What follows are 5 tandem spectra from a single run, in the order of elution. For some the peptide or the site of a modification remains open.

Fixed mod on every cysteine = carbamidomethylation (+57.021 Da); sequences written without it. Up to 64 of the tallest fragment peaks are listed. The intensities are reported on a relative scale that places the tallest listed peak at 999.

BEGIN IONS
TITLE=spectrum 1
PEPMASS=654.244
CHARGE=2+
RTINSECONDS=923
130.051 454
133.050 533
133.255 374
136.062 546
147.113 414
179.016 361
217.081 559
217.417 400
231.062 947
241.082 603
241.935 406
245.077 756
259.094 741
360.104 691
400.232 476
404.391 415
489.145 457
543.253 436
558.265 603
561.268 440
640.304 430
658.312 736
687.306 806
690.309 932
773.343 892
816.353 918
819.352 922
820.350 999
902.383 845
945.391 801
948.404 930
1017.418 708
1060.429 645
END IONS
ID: EEDDEEEEQR
Assignment confidence: high
PTMs: none | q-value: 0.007
Fragment annotation: 561.268 = y4 | 690.309 = y5 | 819.352 = y6 | 259.094 = b2 | 489.145 = b4 | 543.253 = y4-H2O | 241.082 = b2-H2O | 360.104 = internal EDD

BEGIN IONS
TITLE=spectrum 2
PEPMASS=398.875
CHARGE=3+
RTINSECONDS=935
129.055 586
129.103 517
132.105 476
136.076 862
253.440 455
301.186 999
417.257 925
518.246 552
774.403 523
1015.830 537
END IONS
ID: KYEDEINKR
Assignment confidence: moderate
Fragment annotation: 417.257 = y3 | 774.403 = y6 | 136.076 = imm Y

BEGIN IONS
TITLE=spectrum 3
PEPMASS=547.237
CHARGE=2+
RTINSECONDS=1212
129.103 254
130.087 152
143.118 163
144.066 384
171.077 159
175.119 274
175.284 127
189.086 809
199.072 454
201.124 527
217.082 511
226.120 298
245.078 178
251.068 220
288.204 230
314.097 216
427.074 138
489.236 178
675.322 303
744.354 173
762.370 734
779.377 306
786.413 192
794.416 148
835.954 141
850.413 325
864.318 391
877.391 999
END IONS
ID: DTDSEEEIR
Assignment confidence: high
PTMs: none | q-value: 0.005 | Species: Aspergillus oryzae
Fragment annotation: 175.119 = y1 | 288.204 = y2 | 675.322 = y5 | 762.370 = y6 | 877.391 = y7 | 217.082 = b2 | 744.354 = y6-H2O | 199.072 = b2-H2O | 314.097 = b3-H2O | 189.086 = a2

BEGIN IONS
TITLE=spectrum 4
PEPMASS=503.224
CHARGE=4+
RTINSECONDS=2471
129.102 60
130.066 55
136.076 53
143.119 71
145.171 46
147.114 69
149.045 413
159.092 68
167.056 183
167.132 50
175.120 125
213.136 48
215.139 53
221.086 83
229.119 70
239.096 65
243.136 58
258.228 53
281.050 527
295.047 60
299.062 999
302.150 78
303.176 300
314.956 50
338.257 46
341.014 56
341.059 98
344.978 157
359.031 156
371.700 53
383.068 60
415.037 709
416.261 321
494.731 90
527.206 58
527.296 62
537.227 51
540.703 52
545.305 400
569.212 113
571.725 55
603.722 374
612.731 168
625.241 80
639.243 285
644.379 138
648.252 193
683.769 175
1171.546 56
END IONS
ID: GM(+15.99)HNHGEDWGSAAVELGAR
Assignment confidence: high
PTMs: oxidation on M2 | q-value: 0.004 | Species: Aspergillus oryzae
Fragment annotation: 175.120 = y1 | 303.176 = y3 | 416.261 = y4 | 545.305 = y5 | 644.379 = y6 | 540.703 = b9++ | 569.212 = b10++ | 612.731 = b11++ | 648.252 = b12++ | 683.769 = b13++ | 527.296 = y5-H2O | 603.722 = b11-H2O++ | 639.243 = b12-H2O++ | 159.092 = imm W

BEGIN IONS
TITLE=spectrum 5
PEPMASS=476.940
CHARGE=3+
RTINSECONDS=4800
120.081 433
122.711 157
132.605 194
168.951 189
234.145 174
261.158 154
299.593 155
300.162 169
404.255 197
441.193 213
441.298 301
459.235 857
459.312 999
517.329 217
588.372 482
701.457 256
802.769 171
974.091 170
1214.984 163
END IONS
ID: DGSGVGAALIALVASK
Assignment confidence: high
PTMs: none | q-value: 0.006 | Species: Aspergillus oryzae
Fragment annotation: 234.145 = y2 | 404.255 = y4 | 588.372 = y6 | 701.457 = y7

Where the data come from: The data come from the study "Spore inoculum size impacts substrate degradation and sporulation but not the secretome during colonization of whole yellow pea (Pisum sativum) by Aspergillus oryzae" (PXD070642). The study's record names Lathyrus oleraceus and Aspergillus oryzae RIB40. The sample: material: aqueous extract of colonized pea; time: 7 days; medium: whole yellow pea (solid-state fermentation). Proteins were cut into peptides with trypsin. The instrument used was Orbitrap Exploris 480.